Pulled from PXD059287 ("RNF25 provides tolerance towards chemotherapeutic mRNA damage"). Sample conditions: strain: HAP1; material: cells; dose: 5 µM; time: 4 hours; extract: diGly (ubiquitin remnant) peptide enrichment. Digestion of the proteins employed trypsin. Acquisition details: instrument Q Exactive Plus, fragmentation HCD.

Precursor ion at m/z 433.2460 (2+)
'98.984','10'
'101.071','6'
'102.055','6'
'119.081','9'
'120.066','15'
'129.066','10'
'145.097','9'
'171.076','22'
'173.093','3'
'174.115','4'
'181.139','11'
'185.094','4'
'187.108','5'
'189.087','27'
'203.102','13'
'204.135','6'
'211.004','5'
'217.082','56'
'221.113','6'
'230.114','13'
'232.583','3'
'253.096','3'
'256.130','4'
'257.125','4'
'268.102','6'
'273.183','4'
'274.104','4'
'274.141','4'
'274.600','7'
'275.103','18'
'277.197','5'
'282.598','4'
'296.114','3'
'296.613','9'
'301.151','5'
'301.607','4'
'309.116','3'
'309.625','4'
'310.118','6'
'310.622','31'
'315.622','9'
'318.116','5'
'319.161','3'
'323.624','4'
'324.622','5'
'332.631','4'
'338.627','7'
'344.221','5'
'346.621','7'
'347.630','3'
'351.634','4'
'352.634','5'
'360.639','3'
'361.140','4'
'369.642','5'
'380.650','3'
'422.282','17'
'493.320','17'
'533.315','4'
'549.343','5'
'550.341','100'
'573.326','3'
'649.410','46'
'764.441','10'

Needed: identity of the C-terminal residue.
Arginine (R).

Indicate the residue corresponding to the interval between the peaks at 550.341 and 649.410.
Here the gap is 99.069, a match for valine (V) with its residue mass of 99.068.

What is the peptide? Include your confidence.
1) TDVGAGALR[Label:13C(6)] | 99%

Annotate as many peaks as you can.
101.07 → internal-GA-CO
129.07 → internal-GA
181.14 → y1
189.09 → a2
217.08 → b2
257.13 → internal-GAGA
277.20 → y2-NH3
422.28 → y4
493.32 → y5
533.32 → y6-NH3
550.34 → y6
649.41 → y7
764.44 → y8

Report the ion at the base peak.
m/z 550.341 is due to y6, that is, the last 6 residues (GAGALR), charge 1+.